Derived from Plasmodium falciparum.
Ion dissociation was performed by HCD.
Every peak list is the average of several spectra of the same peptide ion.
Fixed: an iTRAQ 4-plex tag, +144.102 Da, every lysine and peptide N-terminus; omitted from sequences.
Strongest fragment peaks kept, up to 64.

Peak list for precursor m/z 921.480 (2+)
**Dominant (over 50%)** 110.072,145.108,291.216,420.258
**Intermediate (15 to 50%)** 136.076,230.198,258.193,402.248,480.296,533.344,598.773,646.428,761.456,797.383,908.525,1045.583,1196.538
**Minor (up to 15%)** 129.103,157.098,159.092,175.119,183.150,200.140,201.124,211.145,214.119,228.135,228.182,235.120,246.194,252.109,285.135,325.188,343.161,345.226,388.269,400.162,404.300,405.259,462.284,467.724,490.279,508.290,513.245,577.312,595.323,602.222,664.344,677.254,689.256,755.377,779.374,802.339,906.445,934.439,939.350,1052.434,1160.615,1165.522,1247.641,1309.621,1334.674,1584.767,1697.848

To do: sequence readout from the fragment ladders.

With m/z 921.480 and charge 2+, the precursor has a neutral mass of 1840.945 Da.

y series, read from the C-terminus, beginning at water plus a proton (19.018):
y1 291.216: +272.198 = K(+144.10)
y2 420.258: +129.042 = E
y3 533.344: +113.086 = L/I
y4 646.428: +113.084 = L/I
y5 761.456: +115.028 = D
y6 908.525: +147.069 = F
y7 1045.583: +137.058 = H
y8 1160.615: +115.032 = D
y9 1247.641: +87.026 = S
y10 1334.674: +87.033 = S
y12 1584.767: +250.093 = a gap, perhaps C + F, or S + Y
Remaining mass between the last y ion and MH+: 257.19 = L/I with the terminal +144.10

Series: b; read from: N-terminus; start: a proton (1.007):
b1 258.193: +257.186 = L/I with the terminal +144.10
b2 345.226: +87.033 = S
b3 508.290: +163.064 = Y
b4 595.323: +87.033 = S
b6 797.383: +202.060 = a gap, perhaps A + M, or C + V, or D + S
b7 934.439: +137.056 = H
b9 1196.538: +262.099 = a gap, perhaps D + F, or M + M
b10 1309.621: +113.083 = L/I
MH+ less water exceeds the last b ion by 514.32, corresponding to a gap, not read here

The sequence assigned to this spectrum is ISYSSDHFDLLEK, and its computed mass is 1840.945 Da. Note that the steps do not separate L from I.

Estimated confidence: firm, 99%
Labelled peaks: [(291.22, "y1"), (420.26, "y2"), (533.34, "y3"), (646.43, "y4"), (761.46, "y5"), (908.53, "y6"), (1045.58, "y7"), (1160.62, "y8"), (1247.64, "y9"), (1334.67, "y10"), (1584.77, "y12"), (258.19, "b1"), (345.23, "b2"), (508.29, "b3"), (595.32, "b4"), (797.38, "b6"), (934.44, "b7"), (467.72, "b7²⁺"), (1196.54, "b9"), (598.77, "b9²⁺"), (1309.62, "b10"), (402.25, "y2-H2O"), (490.28, "b3-H2O"), (577.31, "b4-H2O"), (664.34, "b5-H2O"), (779.37, "b6-H2O"), (230.20, "a1"), (480.30, "a3"), (906.45, "a7"), (285.14, "int(HF)"), (400.16, "int(DHF)"), (513.25, "int(HFDL)"), (110.07, "imm(H)"), (136.08, "imm(Y)"), (145.11, "whole tag")]